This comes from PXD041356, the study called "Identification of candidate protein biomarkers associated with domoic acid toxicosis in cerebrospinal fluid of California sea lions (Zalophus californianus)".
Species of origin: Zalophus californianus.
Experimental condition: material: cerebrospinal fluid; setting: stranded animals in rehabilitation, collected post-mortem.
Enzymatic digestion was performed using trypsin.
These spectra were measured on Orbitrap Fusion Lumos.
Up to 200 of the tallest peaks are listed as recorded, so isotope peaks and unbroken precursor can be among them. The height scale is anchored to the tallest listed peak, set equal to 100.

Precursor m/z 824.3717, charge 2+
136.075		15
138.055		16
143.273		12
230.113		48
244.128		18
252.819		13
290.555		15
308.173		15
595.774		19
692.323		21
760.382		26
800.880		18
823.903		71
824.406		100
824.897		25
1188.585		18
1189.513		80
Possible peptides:
1. TQQTPTEEDNEDLK	0.60
Peak labels:
ion	m/z
y10	1189.513
b2	230.113